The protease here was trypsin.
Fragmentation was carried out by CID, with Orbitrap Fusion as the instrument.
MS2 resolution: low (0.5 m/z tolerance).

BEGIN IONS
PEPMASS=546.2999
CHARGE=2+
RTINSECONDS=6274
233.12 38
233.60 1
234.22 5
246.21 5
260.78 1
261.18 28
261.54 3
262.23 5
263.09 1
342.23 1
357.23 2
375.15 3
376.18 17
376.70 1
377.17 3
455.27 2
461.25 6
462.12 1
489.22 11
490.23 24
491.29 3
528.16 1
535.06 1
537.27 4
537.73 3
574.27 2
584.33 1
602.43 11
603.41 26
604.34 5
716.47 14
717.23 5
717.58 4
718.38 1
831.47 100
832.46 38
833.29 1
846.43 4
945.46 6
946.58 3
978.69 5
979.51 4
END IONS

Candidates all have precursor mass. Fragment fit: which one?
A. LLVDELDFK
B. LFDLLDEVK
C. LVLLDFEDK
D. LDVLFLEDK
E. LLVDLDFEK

Candidate B. The b and y ion matches total 4 for A, 13 for B, 4 for C, 4 for D and 3 for E.

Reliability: secure, 99%
Peak identities: 233.12 a2, 246.21 y2, 261.18 b2, 375.15 y3, 376.18 b3, 461.25 a4, 489.22 b4, 490.23 y4, 491.29 y4 isotope, 537.27 parent-H2O++, 584.33 b5-H2O, 602.43 b5, 603.41 y5, 604.34 y5 isotope, 716.47 y6, 831.47 y7, 832.46 y7 isotope, 846.43 b7, 945.46 b8, 946.58 b8 isotope